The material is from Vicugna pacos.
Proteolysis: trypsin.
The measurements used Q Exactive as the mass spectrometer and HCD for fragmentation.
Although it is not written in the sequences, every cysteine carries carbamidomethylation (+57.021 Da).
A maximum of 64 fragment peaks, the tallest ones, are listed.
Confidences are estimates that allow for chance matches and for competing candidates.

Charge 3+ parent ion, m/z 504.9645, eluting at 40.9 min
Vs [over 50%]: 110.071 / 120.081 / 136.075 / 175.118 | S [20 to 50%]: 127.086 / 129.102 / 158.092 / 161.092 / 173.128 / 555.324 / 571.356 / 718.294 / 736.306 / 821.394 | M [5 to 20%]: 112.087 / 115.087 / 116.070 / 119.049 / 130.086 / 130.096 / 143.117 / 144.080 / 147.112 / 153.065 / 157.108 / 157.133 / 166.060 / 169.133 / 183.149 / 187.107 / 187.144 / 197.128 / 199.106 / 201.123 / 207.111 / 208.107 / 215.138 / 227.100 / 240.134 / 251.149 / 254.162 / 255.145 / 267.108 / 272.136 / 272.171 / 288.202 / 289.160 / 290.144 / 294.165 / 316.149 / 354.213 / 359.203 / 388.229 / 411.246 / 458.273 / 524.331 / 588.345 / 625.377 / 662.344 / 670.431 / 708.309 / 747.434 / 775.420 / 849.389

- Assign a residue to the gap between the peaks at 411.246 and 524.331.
  Peak-to-peak difference 113.085; matches leucine or isoleucine (L/I), residue mass 113.084.

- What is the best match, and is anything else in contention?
  FNRPFLLTIVHR
Confidence: near certain, 99%

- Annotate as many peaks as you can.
  y1 +R = 175.118; y3 +VH = 411.246; y4 +I = 524.331; y5 +T = 625.377; b5 = 662.344; b6 +L = 775.420; y1-H2O = 157.108; y1-NH3 = 158.092; y2-H2O = 294.165; a6 = 747.434; immonium H = 110.071; immonium R-NH3 = 112.087; immonium F = 120.081

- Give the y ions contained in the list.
  y1, y3, y4 and y5.

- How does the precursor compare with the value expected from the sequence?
  m/z calculated: 504.9648. Resulting error: -0.5 ppm.

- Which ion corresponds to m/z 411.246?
  The signal at m/z 411.246 corresponds to y3, namely the last 3 residues (VHR), charge 1+.